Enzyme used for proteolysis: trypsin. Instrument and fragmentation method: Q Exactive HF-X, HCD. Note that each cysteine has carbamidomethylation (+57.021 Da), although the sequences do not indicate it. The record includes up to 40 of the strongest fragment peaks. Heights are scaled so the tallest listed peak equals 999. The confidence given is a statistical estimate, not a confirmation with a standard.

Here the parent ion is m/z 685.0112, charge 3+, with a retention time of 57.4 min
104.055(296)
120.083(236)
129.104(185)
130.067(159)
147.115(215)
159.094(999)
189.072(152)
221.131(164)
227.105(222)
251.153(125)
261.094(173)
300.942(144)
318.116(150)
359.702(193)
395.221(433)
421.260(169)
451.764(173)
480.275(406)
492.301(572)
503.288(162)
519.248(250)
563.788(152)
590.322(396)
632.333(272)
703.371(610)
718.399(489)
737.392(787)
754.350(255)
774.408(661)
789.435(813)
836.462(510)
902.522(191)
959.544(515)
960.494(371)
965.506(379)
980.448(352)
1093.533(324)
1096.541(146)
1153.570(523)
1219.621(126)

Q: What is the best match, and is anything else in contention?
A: TFKDFDPELWAAIDQEK
Conf.: 99%

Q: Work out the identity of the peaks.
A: 120.083 -> imm F; 129.104 -> y1-H2O+; 147.115 -> y1+; 159.094 -> imm W; 221.131 -> a2+; 519.248 -> y4+; 632.333 -> y5+; 703.371 -> y6+; 754.350 -> b6+; 774.408 -> y7+; 960.494 -> y8+; 980.448 -> b8+; 1093.533 -> b9+

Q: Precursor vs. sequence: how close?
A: The m/z calculates to 685.0020, so the error is +13.5 ppm.

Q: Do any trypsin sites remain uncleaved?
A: Missed cleavages: 1; C-terminal to K3.